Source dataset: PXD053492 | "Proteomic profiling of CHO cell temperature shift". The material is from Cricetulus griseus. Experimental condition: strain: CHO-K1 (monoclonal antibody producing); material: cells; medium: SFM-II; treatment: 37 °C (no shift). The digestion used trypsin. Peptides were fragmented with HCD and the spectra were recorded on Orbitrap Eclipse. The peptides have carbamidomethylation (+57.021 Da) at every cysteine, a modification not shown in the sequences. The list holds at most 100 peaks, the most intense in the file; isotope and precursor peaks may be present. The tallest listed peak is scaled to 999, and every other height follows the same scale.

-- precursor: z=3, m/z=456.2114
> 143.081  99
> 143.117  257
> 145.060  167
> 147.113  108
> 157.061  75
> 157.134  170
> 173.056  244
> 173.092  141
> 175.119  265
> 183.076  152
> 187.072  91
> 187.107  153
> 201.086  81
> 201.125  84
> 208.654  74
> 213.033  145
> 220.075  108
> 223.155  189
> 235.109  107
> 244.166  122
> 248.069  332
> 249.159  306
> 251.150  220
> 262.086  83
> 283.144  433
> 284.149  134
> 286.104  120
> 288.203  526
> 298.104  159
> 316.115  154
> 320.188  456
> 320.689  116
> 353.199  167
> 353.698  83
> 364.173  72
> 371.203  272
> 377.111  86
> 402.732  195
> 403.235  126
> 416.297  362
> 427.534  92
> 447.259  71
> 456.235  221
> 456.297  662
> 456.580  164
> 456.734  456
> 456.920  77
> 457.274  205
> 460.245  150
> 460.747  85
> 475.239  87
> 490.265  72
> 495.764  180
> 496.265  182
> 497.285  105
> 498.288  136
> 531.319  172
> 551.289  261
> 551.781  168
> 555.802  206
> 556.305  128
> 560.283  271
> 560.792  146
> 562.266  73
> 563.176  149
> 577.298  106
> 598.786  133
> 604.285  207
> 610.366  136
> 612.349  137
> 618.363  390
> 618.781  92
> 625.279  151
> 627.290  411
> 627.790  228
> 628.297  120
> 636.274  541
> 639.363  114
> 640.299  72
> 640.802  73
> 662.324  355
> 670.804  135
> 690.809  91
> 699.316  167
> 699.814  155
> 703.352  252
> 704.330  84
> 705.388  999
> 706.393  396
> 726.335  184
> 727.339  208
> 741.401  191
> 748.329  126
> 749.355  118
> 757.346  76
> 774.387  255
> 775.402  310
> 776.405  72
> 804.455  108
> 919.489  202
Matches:
#1 SCEADVSSDLRK [near certain]
Monoisotopic mass: 1365.6194 Da
Precursor error: -5.2 ppm
Share of listed intensity explained: 28%
Backbone bonds with an ion: 10 of 11
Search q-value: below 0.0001
Order not shown by the fragments: L10-R11
Marked peaks: 705.388 y6, 706.393 y6 M+1, 618.363 y5, 416.297 y3, 248.069 b2, 560.283 y10^2, 919.489 y8, 402.732 y7^2, 496.265 y9^2 M+1, 495.764 y9^2, 531.319 y4, 353.199 y6^2, 298.104 EAD-18 internal, 316.115 EAD internal, 460.245 y8^2, 563.176 b5, 403.235 y7^2 M+1, 147.113 y1, 804.455 y7, 220.075 a2, 377.111 b3, 460.747 y8^2 M+1, 353.698 y6^2 M+1, 208.654 y3^2, 640.802 y11^2 M+1, 640.299 y11^2